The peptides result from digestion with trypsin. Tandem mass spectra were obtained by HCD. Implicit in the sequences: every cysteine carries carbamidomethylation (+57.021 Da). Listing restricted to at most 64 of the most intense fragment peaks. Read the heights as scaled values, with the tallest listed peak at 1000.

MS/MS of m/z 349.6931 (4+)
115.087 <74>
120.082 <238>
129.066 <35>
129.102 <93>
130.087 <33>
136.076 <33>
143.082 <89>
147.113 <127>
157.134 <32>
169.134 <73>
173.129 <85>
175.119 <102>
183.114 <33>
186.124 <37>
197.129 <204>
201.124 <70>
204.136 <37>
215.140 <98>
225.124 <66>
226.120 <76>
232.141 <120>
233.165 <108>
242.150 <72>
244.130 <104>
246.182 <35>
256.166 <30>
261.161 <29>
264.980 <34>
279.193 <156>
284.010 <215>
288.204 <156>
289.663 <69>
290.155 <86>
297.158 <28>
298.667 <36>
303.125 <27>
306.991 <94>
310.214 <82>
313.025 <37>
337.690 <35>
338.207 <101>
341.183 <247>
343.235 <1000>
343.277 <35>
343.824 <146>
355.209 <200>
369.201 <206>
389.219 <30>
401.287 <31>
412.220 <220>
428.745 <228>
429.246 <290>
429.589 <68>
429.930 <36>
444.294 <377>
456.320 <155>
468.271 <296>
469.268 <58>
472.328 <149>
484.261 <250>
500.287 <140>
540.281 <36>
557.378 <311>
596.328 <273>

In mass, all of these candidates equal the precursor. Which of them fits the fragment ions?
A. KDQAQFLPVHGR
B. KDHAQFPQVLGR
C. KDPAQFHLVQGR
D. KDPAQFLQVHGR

(D)

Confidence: 99%
Interpreted peaks: 120.082 = imm. F, 175.119 = y1, 226.120 = b2-H2O, 232.141 = y2, 244.130 = b2, 290.155 = y5-NH3 2+, 297.158 = int(PAQ), 298.667 = y5 2+, 341.183 = b3, 355.209 = y6 2+, 369.201 = y3, 389.219 = int(QFL), 412.220 = b4, 428.745 = y7 2+, 468.271 = y4, 484.261 = y8-NH3 2+, 540.281 = b5, 596.328 = y5